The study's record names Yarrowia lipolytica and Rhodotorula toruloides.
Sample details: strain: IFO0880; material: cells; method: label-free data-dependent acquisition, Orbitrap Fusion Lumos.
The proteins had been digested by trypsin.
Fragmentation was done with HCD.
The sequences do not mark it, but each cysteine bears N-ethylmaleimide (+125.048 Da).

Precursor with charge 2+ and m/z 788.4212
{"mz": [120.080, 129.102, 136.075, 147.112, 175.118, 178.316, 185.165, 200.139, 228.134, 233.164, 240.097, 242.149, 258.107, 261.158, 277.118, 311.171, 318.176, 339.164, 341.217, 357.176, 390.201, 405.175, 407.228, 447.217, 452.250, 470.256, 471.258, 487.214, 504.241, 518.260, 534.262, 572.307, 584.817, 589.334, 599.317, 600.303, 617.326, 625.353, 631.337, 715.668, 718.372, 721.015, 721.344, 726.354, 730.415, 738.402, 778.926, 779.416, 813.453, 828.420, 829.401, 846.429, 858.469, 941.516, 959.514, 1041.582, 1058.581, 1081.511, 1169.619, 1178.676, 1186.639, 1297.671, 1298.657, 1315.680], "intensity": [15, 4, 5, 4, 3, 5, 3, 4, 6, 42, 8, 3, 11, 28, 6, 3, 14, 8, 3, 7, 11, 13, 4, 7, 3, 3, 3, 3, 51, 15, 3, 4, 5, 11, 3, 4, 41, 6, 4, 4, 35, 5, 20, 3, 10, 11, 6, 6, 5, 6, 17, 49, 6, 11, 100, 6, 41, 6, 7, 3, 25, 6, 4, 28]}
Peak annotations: 147.112 -> y1; 318.176 -> y3; 447.217 -> y4; 504.241 -> y5; 718.372 -> y7; 846.429 -> y8; 1058.581 -> y10; 1186.639 -> y11; 261.158 -> b2; 390.201 -> b3; 518.260 -> b4; 617.326 -> b5; 730.415 -> b6; 858.469 -> b7; 959.514 -> b8; 1315.680 -> b12; 129.102 -> y1-H2O; 487.214 -> y5-NH3; 828.420 -> y8-H2O; 829.401 -> y8-NH3; 471.258 -> y9-H2O^2; 1169.619 -> y11-NH3; 584.817 -> y11-H2O^2; 599.317 -> b5-H2O; 600.303 -> b5-NH3; 941.516 -> b8-H2O; 1297.671 -> b12-H2O; 1298.657 -> b12-NH3; 233.164 -> a2; 589.334 -> a5; 779.416 -> prec-H2O^2; 200.139 -> internal QV-CO; 228.134 -> internal QV; 240.097 -> internal EQ-H2O; 242.149 -> internal IQ; 258.107 -> internal EQ; 277.118 -> internal FE; 339.164 -> internal EQV-H2O; 341.217 -> internal QVI; 357.176 -> internal EQV; 405.175 -> internal FEQ; 470.256 -> internal EQVI; 120.080 -> F immonium
Call: LFEQVIQTIGEGNK 0.99
Mods: none | Chemical formula: C70H114N18O23 | Precursor mass error: -1.6 ppm | Order not fixed by the main ion series: L1-F2